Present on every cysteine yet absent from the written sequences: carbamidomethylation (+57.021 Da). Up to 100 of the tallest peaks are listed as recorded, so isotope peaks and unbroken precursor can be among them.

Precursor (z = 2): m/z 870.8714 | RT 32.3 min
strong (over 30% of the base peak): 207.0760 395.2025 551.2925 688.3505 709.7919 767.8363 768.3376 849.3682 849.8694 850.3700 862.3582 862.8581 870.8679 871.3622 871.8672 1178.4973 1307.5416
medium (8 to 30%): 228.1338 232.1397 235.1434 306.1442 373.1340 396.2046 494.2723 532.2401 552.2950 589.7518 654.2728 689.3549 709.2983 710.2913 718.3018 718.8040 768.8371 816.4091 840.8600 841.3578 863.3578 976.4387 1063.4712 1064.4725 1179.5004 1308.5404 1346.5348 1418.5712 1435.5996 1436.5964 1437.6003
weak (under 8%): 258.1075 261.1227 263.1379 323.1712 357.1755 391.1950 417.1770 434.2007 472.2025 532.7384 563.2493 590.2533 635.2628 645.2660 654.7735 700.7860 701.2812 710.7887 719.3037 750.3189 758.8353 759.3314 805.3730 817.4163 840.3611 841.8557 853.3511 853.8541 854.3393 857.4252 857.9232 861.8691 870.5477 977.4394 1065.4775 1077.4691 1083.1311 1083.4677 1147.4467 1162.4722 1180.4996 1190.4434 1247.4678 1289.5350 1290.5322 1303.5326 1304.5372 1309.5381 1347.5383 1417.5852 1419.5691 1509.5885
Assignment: (carb)-YVQEDSCQHGVYGR
ID confidence: almost certain, 99%
Modifications: carbamylation on the N-terminus
Chemical formula: C72H105N23O26S
Neutral mass: 1739.728 Da
Order taken from the database: G13-R14
Marked peaks:
  232.1397 y2
  395.2025 y3
  494.2723 y4
  551.2925 y5
  688.3505 y6
  816.4091 y7
  976.4387 y8
  1063.4712 y9
  532.2401 y9^2+
  1178.4973 y10
  589.7518 y10^2+
  1307.5416 y11
  654.2728 y11^2+
  1435.5996 y12
  718.3018 y12^2+
  767.8363 y13^2+
  207.0760 b1
  306.1442 b2
  434.2007 b3
  563.2493 b4
  1190.4434 b9
  1247.4678 b10
  1346.5348 b11
  1509.5885 b12
  1289.5350 y11-18
  645.2660 y11-18^2+
  1417.5852 y12-18
  1418.5712 y12-17
  709.2983 y12-18^2+
  709.7919 y12-17^2+
  758.8353 y13-18^2+
  417.1770 b3-17
  861.8691 precursor-18^2+
  862.3582 precursor-17^2+
  870.8679 precursor^2+
  228.1338 internal VQ
  235.1434 internal VY-28
  258.1075 internal QE
  263.1379 internal VY
  357.1755 internal VQE
  373.1340 internal QED
  472.2025 internal VQED
  396.2046 y3 iso1
  532.7384 y9^2+ iso1
  552.2950 y5 iso1
  590.2533 y10^2+ iso1
  654.7735 y11^2+ iso1
  689.3549 y6 iso1
  710.2913 y12-17^2+ iso1
  710.7887 y12-17^2+ iso2
  718.8040 y12^2+ iso1
  719.3037 y12^2+ iso2
  759.3314 y13-18^2+ iso1
  768.3376 y13^2+ iso1
  768.8371 y13^2+ iso2
  817.4163 y7 iso1
  862.8581 precursor-17^2+ iso1
  863.3578 precursor-17^2+ iso2
  871.3622 precursor^2+ iso1
  871.8672 precursor^2+ iso2
  977.4394 y8 iso1
  1064.4725 y9 iso1
  1065.4775 y9 iso2
  1179.5004 y10 iso1
  1180.4996 y10 iso2
  1290.5322 y11-18 iso1
  1308.5404 y11 iso1
  1309.5381 y11 iso2
  1347.5383 b11 iso1
  1419.5691 y12-17 iso1
  1436.5964 y12 iso1
  1437.6003 y12 iso2

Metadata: Sample source (organism): Homo sapiens. Sample details: strain: BT-474; material: cultured breast cancer cells; extract: full proteome, hydrophilic strong anion exchange fractionation; fraction: 18. Proteolytic enzyme: trypsin. The data were collected using HCD fragmentation.